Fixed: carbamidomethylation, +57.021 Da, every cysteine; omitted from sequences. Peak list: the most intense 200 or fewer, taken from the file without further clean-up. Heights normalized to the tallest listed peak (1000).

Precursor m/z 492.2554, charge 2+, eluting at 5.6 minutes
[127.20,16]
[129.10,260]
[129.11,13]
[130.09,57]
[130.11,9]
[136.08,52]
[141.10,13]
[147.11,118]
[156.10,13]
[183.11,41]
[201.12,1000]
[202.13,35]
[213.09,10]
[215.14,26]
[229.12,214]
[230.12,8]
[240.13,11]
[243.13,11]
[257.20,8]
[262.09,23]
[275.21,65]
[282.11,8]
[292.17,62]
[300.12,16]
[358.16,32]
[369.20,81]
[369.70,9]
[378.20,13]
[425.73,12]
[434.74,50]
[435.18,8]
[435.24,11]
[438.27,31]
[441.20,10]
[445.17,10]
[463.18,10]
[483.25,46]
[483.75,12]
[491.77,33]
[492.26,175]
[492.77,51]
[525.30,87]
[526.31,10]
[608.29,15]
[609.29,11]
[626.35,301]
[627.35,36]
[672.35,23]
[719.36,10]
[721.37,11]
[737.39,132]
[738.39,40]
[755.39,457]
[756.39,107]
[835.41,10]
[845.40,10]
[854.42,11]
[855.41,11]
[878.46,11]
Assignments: 201.12 (a2), 755.39 (y6), 626.35 (y5), 129.10 (y1-18), 229.12 (b2), 737.39 (y6-18), 147.11 (y1), 756.39 (y6+i), 525.30 (y4), 369.20 (y6-18^2), 275.21 (y2), 292.17 (int(YK)), 130.09 (y1-17), 136.08 (Imm-Y), 434.74 (y7^2), 483.25 (prec-18^2), 738.39 (y6-18+i), 627.35 (y5+i), 202.13 (a2+i), 358.16 (b3), 438.27 (y3), 215.14 (int(LE-28)), 378.20 (y6^2), 425.73 (y7-18^2), 243.13 (int(LE)), 435.24 (y7^2+i), 526.31 (y4+i), 441.20 (b4-18), 130.11 (y1-18+i), 369.70 (y6-18^2+i), 230.12 (b2+i), 257.20 (y2-18)
Candidate peptides:
#1 DLETSYKK (prob. 0.99)
Modifications: none
Molecular formula: C43H70N10O16
Calculated monoisotopic mass: 982.4971 Da
Cleavages seen: 7 of 7
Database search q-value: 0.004
Order not shown by the fragments: none

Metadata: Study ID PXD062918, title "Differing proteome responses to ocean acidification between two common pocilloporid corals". Biological source: Stylophora pistillata. Experimental condition: material: whole body tissue; treatment: seawater pCO2 ~480 ppm (control); time: 62 days; medium: seawater at 28 C; method: Q Exactive HF, label-free. The digesting enzyme was trypsin. Fragmentation technique: HCD.